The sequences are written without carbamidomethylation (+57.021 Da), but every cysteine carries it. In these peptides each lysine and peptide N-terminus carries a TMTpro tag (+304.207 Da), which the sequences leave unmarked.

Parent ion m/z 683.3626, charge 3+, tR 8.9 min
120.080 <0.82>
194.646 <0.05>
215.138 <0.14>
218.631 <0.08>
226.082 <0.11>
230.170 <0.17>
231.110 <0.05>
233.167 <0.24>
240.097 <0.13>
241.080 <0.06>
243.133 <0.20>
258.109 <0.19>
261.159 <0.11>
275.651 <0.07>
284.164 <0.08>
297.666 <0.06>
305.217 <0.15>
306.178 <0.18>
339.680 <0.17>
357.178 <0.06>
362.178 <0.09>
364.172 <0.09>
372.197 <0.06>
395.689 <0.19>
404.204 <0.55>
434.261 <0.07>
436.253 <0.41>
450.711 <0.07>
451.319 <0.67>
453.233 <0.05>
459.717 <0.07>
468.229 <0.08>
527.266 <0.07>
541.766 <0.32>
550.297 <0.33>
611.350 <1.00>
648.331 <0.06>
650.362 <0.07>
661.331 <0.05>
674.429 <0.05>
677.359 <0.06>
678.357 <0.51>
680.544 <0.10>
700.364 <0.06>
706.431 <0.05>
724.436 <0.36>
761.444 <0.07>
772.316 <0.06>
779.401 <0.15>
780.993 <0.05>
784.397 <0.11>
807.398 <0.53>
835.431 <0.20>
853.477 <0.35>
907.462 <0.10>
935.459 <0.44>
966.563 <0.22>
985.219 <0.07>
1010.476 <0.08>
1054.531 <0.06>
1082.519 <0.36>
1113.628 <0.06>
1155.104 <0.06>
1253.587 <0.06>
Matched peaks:
y1+: 451.319
y2+: 611.350
y2++: 306.178
y3+: 724.436
y4+: 853.477
y5+: 966.563
y6+: 1113.628
b1+: 436.253
b2+: 550.297
b3+: 678.357
b4+: 807.398
b5+: 935.459
b6+: 1082.519
y2-NH3++: 297.666
b3-NH3+: 661.331
a3+: 650.362
a4+: 779.401
a5+: 907.462
a6+: 1054.531
precursor-H2O+++: 677.359
int(IE-CO): 215.138
int(QE-H2O): 240.097
int(IE): 243.133
int(QE): 258.109
int(FI): 261.159
imm(F): 120.080
Top hit: MNQEQFIELCK [99%]
PTMs: only the fixed ones
Molecular formula: C77[13C]14H148N18[15N]4O26S2
Error: -3.3 ppm
Bonds covered: 10 of 10
Source protein: TBC1 domain family member 9B (TBC1D9B, Q66K14)
Residues: 1022-1032
Taxon: Homo sapiens

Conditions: The sample under study is from Homo sapiens. The sample: run type: fraction series; material: spinal cord tissue; extract: high-pH reversed-phase peptide fraction; fraction: 86. The protease used was trypsin. MS/MS on Orbitrap Astral, fragmentation by HCD.